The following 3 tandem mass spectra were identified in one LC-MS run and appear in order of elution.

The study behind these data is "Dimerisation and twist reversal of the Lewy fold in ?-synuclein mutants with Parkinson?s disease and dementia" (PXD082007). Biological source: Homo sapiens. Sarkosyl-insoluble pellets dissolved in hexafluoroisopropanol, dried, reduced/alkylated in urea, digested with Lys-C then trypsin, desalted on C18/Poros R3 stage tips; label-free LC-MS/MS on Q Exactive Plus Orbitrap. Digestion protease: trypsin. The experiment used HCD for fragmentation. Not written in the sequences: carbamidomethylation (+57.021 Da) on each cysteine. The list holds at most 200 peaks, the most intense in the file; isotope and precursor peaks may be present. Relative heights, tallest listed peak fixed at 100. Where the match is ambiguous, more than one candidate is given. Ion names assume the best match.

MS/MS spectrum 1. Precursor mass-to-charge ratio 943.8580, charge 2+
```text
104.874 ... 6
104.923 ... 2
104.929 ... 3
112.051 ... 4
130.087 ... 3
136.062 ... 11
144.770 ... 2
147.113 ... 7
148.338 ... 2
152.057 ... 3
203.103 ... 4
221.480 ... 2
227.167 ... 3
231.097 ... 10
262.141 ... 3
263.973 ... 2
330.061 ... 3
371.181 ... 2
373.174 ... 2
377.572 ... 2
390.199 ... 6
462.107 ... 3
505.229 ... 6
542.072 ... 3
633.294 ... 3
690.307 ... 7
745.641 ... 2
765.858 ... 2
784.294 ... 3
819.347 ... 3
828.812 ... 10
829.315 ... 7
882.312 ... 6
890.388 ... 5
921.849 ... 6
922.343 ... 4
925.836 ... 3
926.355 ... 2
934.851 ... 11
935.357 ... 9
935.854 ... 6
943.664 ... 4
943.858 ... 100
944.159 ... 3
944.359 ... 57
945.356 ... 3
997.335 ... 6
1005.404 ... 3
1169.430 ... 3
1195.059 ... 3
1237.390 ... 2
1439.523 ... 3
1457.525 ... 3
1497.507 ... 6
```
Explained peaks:
  147.11 y1
  262.14 y2
  390.20 y3
  505.23 y4
  633.29 y5
  690.31 y6
  819.35 y7
  890.39 y8
  1005.40 y9
  1457.53 y13
  828.81 y15^2
  231.10 b2
  882.31 b8
  997.34 b9
  1497.51 b14
  130.09 y1-NH3
  373.17 y3-NH3
  1439.52 y13-H2O
  784.29 y14-H2O^2
  203.10 a2
  934.85 precursor-H2O^2
  943.86 precursor^2
  829.32 y15^2 isotope
  935.36 precursor-H2O^2 isotope
  935.85 precursor-H2O^2 2nd isotope
  944.36 precursor^2 isotope
ID: TEAQGEEDDAEGQDQDK plus a sodium ion in place of a proton (+21.982 Da), site not determined (90%)
Neutral mass: 1885.701 Da

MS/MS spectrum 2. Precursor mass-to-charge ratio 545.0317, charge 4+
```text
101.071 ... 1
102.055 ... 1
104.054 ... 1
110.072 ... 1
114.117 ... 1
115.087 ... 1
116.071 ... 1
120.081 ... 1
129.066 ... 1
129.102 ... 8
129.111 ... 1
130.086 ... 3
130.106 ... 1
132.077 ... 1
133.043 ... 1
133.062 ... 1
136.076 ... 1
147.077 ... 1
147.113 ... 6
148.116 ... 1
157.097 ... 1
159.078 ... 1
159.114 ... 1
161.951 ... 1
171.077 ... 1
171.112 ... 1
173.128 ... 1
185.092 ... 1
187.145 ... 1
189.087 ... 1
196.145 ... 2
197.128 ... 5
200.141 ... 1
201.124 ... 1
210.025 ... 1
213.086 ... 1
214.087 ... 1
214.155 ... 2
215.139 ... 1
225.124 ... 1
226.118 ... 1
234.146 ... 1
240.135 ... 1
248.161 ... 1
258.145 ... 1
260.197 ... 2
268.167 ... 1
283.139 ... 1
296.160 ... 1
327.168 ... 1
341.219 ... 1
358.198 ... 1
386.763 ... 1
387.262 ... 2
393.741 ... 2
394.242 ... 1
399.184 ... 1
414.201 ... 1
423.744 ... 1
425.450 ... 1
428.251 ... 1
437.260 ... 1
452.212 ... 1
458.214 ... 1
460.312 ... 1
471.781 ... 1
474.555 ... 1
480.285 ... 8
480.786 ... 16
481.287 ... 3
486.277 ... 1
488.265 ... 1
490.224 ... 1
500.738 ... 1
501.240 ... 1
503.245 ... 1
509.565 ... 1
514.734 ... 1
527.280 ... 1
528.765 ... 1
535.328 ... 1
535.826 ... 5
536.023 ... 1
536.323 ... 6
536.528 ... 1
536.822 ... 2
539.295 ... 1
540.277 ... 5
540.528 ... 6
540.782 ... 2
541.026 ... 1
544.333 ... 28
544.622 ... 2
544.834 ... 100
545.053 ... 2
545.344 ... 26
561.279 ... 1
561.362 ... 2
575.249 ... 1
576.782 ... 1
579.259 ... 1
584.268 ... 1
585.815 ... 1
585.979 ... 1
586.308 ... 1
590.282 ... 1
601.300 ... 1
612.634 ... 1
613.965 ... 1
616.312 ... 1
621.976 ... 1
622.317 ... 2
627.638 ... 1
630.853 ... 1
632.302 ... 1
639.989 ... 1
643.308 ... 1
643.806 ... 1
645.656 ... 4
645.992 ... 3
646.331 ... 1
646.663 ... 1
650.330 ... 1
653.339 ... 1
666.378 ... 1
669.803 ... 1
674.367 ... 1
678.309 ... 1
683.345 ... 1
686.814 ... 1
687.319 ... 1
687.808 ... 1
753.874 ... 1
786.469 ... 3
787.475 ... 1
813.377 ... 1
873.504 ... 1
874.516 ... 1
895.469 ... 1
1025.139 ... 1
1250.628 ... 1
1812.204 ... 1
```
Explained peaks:
  147.11 y1
  260.20 y2
  187.15 y3^2
  460.31 y4
  561.36 y5
  786.47 y7
  393.74 y7^2
  873.50 y8
  437.26 y8^2
  753.87 y13^2
  621.98 y16^3
  645.66 y17^3
  683.35 y18^3
  129.10 y1-H2O
  130.09 y1-NH3
  428.25 y8-H2O^2
  225.12 b2-NH3
  296.16 b3-NH3
  539.30 b5-NH3
  653.34 b6-NH3
  327.17 b6-NH3^2
  813.38 b7-NH3
  514.73 b9-H2O^2
  579.26 b10-H2O^2
  643.31 b11-H2O^2
  686.81 b12-H2O^2
  101.07 a1
  214.16 a2
  540.28 precursor-H2O^4
  540.53 precursor-NH3^4
  414.20 internal SPQT
  527.28 internal PQTSI
  102.06 E immonium
  133.04 C(cam) immonium
  130.11 y1-H2O isotope
  148.12 y1 isotope
  394.24 y7^2 isotope
  540.78 precursor-NH3^4 isotope
  643.81 b11-H2O^2 isotope
  645.99 y17^3 isotope
  646.33 y17^3 2nd isotope
  646.66 y17^3 3rd isotope
  687.32 b12-H2O^2 isotope
  787.48 y7 isotope
ID: QLASRNCSEEKSPQTSILK selected as M+1 (99%)
Molecular formula: C89H154N28O33S; Neutral mass: 2176.098 Da (M+1 peak)

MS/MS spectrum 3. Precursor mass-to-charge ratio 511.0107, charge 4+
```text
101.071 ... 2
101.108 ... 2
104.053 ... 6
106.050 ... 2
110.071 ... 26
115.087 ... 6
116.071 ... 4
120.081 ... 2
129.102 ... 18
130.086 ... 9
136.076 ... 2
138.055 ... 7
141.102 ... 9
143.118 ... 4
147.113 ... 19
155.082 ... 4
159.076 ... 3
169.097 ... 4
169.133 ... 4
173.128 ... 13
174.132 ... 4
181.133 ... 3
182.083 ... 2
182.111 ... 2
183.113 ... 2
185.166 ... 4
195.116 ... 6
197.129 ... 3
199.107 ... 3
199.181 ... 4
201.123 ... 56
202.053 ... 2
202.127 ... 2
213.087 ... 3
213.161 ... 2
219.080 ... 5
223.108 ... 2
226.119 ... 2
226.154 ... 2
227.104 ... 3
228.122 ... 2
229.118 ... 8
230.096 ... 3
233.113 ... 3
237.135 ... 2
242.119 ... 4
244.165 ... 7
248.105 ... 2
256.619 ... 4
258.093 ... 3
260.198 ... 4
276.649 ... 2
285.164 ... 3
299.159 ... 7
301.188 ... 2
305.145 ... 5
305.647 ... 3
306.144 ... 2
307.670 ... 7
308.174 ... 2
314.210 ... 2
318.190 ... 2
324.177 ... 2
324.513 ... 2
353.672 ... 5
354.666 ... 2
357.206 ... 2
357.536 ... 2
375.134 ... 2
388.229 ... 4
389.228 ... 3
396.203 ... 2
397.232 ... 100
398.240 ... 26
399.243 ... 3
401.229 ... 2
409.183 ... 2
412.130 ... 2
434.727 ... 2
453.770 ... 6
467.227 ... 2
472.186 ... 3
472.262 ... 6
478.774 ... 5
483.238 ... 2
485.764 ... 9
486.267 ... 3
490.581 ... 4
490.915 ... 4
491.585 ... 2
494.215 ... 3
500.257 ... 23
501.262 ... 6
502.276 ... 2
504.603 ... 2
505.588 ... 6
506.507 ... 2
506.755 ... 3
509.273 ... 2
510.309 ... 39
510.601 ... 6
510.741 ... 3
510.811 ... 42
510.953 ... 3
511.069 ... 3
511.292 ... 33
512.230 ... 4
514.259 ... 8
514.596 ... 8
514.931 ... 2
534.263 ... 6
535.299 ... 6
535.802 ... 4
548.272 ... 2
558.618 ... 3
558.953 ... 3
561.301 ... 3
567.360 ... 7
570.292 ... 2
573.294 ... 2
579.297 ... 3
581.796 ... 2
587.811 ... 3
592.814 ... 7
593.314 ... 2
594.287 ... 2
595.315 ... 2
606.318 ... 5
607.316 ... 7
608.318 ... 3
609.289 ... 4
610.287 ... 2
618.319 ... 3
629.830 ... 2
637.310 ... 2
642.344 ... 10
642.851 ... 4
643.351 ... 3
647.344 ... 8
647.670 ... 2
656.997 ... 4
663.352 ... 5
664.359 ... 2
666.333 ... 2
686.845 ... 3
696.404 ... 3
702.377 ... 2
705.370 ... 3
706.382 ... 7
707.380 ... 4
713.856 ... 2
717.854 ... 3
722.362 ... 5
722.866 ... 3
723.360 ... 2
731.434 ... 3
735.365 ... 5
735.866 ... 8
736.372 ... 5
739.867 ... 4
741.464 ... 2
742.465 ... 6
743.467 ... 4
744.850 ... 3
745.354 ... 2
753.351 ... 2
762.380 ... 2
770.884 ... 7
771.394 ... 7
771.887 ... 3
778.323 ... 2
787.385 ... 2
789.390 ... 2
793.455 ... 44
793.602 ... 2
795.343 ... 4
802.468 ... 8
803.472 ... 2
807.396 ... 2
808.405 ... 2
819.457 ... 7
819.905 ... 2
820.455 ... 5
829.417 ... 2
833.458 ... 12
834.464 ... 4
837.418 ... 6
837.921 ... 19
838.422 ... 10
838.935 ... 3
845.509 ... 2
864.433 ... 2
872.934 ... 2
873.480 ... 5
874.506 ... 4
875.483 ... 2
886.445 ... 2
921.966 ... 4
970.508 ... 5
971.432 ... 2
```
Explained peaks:
  147.11 y1
  244.17 y2
  301.19 y3
  535.30 y5
  663.35 y7
  833.46 y9
  970.51 y10
  485.76 y10^2
  324.18 y10^3
  357.21 y11^3
  592.81 y12^2
  642.34 y13^2
  722.36 y14^2
  770.88 y15^2
  514.26 y15^3
  657.00 y19^3
  285.16 b3
  500.26 b5
  299.16 b6^2
  971.43 b9
  717.85 b14^2
  548.27 b16^3
  129.10 y1-H2O
  130.09 y1-NH3
  226.15 y2-H2O
  713.86 y14-NH3^2
  762.38 y15-NH3^2
  483.24 b5-NH3
  242.12 b5-NH3^2
  579.30 b6-H2O
  744.85 b15-NH3^2
  101.07 a2
  472.26 a5
  506.51 precursor-NH3^4
  375.13 internal CVD
  409.18 internal DVHG
  472.19 internal PCVD
  101.11 K immonium
  110.07 H immonium
  324.51 y10^3 isotope
  486.27 y10^2 isotope
  501.26 b5 isotope
  506.76 precursor-NH3^4 isotope
  514.60 y15^3 isotope
  514.93 y15^3 2nd isotope
  593.31 y12^2 isotope
  642.85 y13^2 isotope
  643.35 y13^2 2nd isotope
  664.36 y7 isotope
  722.87 y14^2 isotope
  745.35 b15-NH3^2 isotope
  834.46 y9 isotope
ID: AGRSQPCVDVHGLGAHPGPK selected as M+1 (99%)
Molecular formula: C86H138N30O26S; Neutral mass: 2040.014 Da (M+1 peak)